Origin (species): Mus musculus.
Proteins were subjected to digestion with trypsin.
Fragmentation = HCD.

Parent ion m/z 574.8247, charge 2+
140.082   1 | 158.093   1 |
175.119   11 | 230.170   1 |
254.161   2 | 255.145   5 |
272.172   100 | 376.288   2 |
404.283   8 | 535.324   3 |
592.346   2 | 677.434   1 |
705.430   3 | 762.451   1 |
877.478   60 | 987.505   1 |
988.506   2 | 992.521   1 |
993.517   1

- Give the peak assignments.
  - 175.119: y1
- 272.172: y2
- 404.283: b1
- 535.324: b2
- 592.346: b3
- 705.430: b4
- 762.451: b5
- 877.478: b6
- 158.093: y1-NH3
- 254.161: y2-H2O
- 255.145: y2-NH3
- 376.288: a1
- 677.434: a4

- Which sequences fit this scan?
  {"[TMTpro]-VMGLGDPR": "99%"}

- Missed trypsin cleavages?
  None present.

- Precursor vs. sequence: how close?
  Theory gives m/z 574.8245; the error is then +0.4 ppm.

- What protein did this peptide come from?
  Gamma-aminobutyric acid receptor subunit beta-2 (Gabrb2, P63137), residues 421 to 428.

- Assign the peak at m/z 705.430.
  You are looking at b4 at m/z 705.430, which corresponds to the first 4 residues (VMGL), charge 1+.